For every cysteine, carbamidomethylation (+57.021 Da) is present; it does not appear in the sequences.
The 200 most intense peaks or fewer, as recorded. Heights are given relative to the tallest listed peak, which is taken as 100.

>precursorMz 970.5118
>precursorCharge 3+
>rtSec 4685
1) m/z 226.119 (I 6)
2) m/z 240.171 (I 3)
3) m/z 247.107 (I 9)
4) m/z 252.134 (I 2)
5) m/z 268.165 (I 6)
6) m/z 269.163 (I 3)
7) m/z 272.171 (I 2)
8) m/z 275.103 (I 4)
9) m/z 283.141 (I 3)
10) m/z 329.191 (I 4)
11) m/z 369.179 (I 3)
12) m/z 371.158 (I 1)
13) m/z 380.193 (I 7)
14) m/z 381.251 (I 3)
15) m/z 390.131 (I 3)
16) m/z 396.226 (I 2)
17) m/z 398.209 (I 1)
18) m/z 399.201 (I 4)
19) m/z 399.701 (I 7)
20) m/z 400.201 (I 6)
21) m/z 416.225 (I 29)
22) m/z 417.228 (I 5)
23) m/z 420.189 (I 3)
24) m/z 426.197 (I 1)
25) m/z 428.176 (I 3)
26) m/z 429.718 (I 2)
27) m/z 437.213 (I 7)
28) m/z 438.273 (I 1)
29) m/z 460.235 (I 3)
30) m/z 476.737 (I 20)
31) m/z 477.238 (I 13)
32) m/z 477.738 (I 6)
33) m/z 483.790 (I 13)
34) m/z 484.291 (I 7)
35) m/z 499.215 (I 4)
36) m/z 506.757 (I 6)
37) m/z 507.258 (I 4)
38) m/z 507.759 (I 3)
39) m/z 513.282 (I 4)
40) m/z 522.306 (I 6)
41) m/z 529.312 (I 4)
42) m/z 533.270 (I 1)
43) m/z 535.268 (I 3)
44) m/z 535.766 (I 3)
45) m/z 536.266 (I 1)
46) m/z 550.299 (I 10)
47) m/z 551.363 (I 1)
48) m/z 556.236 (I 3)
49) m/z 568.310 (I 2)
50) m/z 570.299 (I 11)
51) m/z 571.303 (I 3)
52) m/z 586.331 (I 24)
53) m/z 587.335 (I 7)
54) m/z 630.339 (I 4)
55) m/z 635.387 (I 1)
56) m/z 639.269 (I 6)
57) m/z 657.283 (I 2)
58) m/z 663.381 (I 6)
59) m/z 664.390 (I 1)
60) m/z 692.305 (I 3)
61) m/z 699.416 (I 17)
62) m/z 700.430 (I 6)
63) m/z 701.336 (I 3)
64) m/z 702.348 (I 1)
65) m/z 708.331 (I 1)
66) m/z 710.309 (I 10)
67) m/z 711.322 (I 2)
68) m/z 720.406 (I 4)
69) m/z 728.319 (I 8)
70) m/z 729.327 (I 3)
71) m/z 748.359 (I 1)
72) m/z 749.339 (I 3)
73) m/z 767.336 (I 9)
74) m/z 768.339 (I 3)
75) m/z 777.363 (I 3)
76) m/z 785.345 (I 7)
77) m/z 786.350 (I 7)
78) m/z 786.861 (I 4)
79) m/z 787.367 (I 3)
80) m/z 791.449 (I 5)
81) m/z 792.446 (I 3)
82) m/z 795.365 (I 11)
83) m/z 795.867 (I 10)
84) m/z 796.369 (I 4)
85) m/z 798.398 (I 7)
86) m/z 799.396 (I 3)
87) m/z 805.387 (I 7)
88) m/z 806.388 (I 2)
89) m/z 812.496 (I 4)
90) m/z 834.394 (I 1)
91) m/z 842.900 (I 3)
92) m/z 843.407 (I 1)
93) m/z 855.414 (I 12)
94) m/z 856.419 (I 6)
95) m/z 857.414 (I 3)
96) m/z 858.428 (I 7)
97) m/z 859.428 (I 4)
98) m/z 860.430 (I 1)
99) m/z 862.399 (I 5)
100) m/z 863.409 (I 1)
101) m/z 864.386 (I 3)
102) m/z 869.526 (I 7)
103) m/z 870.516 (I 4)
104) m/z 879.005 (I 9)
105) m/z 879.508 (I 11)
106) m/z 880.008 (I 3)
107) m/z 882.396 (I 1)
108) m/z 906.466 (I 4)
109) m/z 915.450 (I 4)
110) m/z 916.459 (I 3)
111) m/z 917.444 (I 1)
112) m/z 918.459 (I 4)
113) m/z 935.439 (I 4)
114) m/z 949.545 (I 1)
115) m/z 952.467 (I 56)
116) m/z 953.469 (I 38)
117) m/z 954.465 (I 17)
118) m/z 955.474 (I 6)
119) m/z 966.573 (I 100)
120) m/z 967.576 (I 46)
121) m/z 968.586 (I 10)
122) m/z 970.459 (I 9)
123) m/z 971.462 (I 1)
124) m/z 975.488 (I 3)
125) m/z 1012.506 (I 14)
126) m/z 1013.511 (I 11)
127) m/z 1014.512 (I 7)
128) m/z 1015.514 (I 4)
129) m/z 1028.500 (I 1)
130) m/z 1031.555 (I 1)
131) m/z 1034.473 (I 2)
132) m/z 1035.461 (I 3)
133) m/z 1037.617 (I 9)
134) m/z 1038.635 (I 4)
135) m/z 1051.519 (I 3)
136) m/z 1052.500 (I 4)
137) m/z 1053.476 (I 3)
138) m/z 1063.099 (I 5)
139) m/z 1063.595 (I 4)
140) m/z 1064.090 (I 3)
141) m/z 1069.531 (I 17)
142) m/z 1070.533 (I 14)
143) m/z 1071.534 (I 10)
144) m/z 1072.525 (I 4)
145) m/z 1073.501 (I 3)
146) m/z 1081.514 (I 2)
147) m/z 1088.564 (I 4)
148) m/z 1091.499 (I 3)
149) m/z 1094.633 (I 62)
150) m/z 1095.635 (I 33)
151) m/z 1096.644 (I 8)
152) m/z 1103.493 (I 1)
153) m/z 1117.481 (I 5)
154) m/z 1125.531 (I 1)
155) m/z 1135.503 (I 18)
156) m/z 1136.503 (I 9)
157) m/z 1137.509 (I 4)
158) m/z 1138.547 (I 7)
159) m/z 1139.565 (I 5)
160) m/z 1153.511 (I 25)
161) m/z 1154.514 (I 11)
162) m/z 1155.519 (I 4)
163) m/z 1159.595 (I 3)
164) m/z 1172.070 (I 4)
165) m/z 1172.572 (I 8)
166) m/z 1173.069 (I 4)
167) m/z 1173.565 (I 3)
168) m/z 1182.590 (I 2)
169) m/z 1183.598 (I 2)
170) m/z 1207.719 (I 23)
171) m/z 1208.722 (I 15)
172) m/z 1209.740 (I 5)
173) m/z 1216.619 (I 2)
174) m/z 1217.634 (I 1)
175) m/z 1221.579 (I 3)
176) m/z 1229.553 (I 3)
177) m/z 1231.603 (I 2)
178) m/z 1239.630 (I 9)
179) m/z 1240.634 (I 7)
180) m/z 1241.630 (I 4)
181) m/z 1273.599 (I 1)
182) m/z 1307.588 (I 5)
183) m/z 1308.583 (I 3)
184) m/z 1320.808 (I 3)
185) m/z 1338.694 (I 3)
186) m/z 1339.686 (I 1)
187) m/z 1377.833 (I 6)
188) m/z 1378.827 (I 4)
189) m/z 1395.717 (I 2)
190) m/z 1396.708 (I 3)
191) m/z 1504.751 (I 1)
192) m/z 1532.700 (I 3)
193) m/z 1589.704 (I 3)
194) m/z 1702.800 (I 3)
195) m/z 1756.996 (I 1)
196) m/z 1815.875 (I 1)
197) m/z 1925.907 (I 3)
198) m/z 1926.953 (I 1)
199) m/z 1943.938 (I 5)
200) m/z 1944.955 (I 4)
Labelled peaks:
  416.225 y4
  529.312 y5 +L
  586.331 y6 +G
  699.416 y7 +L
  812.496 y8 +I
  869.526 y9 +G
  966.573 y10 +P
  483.790 y10^2+
  1037.617 y11 +A
  1094.633 y12 +G
  1207.719 y13 +L
  1320.808 y14 +L
  1377.833 y15 +G
  1756.996 y19
  879.005 y19^2+
  1063.099 y23^2+
  428.176 b5
  499.215 b6 +A
  556.236 b7 +G
  657.283 b8 +T
  728.319 b9 +A
  785.345 b10 +G
  882.396 b11 +P
  1153.511 b14 +P[Oxidation]GT
  1307.588 b16 +PG
  1532.700 b18 +PQ
  1589.704 b19 +G
  1702.800 b20 +L
  1815.875 b21 +L
  1943.938 b23 +GA
  398.209 y4-H2O
  399.201 y4-NH3
  568.310 y6-H2O
  949.545 y10-NH3
  639.269 b8-H2O
  710.309 b9-H2O
  767.336 b10-H2O
  864.386 b11-H2O
  1135.503 b14-H2O
  1925.907 b23-H2O
  226.119 PQ internal
  252.134 PGP internal
  268.165 PGI internal
  283.141 GPQ internal
  369.179 PP[Oxidation]GT internal
  371.158 PSGE internal
  380.193 PGPQ internal
  381.251 PGIL internal
  396.226 PQGL internal
  426.197 P[Oxidation]GTPG internal
  437.213 PGPQG internal
  438.273 PGILG internal
  550.299 PGPQGL internal
  417.228 y4 M+1
  484.291 y10^2+ M+1
  587.335 y6 M+1
  729.327 b9 M+1
  768.339 b10-H2O M+1
  786.350 b10 M+1
  879.508 y19^2+ M+1
  880.008 y19^2+ M+2
  967.576 y10 M+1
  968.586 y10 M+2
  1063.595 y23^2+ M+1
  1064.090 y23^2+ M+2
  1095.635 y12 M+1
  1096.644 y12 M+2
  1136.503 b14-H2O M+1
  1137.509 b14-H2O M+2
  1154.514 b14 M+1
  1155.519 b14 M+2
  1208.722 y13 M+1
  1308.583 b16 M+1
  1378.827 y15 M+1
  1944.955 b23 M+1
Interpretation: GPSGEAGTAGPP[Oxidation]GTPGPQGLLGAPGILGLPGSR, likely, 70%
Measured neutral mass: 2908.514 Da

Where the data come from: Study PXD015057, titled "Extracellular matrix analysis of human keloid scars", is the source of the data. In terms of species, the sample is from Homo sapiens. Recorded for this sample: material: dermis (de-epithelialized skin); extract: 4 M guanidine hydrochloride (integral ECM fraction). Digestion was done with trypsin. Measured on Q Exactive.